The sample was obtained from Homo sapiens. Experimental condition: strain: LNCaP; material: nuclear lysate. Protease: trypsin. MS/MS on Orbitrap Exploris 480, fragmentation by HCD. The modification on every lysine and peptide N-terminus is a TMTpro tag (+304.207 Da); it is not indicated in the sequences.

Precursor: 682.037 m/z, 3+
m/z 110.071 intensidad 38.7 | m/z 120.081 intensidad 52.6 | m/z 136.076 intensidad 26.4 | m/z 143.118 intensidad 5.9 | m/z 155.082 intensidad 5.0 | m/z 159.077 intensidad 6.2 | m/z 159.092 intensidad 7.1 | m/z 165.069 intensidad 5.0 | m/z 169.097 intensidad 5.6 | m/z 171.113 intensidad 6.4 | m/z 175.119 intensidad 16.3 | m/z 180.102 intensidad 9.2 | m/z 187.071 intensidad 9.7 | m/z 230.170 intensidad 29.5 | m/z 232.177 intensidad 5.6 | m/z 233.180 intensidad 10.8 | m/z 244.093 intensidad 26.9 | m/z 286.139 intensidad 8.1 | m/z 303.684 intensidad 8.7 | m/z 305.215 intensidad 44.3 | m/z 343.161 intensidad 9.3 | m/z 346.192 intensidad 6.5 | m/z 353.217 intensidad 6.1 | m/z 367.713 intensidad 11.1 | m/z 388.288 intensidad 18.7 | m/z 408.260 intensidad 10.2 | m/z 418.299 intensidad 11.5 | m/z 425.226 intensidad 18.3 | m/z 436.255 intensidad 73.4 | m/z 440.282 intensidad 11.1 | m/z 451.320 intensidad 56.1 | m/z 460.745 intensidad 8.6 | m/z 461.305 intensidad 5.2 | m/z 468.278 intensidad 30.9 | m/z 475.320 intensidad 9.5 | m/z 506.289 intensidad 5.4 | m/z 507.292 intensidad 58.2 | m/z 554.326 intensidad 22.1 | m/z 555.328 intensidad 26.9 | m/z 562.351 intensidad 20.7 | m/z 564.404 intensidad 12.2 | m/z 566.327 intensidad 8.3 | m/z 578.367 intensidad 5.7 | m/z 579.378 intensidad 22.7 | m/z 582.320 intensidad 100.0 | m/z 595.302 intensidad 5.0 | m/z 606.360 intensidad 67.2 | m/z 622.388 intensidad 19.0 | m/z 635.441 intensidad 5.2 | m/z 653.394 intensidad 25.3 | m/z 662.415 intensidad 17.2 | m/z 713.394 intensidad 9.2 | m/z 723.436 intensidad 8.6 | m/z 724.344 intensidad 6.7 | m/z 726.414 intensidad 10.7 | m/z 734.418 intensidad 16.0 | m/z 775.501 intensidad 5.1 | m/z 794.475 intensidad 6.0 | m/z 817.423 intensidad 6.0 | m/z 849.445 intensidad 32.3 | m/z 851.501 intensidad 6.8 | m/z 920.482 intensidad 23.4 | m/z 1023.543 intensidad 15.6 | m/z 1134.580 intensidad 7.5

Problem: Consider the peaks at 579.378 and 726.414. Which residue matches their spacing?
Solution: Delta = 147.036; match: methionine (M) with oxidation (residue mass 147.035).

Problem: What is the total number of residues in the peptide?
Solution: 13 amino acid residues.

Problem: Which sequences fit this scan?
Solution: MAVQDAVDALM[Oxidation]QK
Probability correct: 99%

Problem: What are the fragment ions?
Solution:
- b1, 436.255
- b3, 606.360
- b2, 507.292
- y1, 451.320
- intact tag, 305.215
- b5, 849.445
- b6, 920.482
- y2, 579.378
- y2-17, 562.351
- y3-64, 662.415
- b4, 734.418
- y3, 726.414
- a1, 408.260
- int VQD, 343.161
- int DAV, 286.139
- b8, 1134.580
- a3, 578.367
- y4-64, 775.501